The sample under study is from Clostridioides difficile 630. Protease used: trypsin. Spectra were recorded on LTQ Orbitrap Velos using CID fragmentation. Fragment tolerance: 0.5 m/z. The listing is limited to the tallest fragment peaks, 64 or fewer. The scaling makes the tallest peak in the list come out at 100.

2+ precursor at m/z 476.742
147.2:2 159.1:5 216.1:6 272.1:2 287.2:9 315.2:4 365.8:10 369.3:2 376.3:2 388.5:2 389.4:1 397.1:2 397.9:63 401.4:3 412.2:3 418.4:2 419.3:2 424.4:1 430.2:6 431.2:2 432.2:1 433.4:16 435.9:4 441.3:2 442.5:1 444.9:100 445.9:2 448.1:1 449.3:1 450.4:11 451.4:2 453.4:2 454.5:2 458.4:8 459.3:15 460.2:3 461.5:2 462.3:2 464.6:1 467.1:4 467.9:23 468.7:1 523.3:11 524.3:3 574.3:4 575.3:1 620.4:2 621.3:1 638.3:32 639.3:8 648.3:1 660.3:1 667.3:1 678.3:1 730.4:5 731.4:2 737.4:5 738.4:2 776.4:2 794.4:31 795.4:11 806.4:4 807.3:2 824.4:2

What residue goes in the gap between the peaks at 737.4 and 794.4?
The two peaks differ by 57.0; this matches glycine (G), residue mass 57.0.

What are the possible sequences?
SAGVDM[Oxidation]TKK, probability 0.99

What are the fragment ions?
ion	m/z
y4	523.3
y5	638.3
y6	737.4
y6++	369.3
y7	794.4
y7++	397.9
y8++	433.4
b2	159.1
b3	216.1
b4	315.2
b5	430.2
b8	806.4
y5-H2O	620.4
y7-H2O	776.4
b5-H2O	412.2
a4	287.2
precursor-H2O++	467.9
b5 iso1	431.2
y4 iso1	524.3
y5 iso1	639.3
y6 iso1	738.4
y7 iso1	795.4
b8 iso1	807.3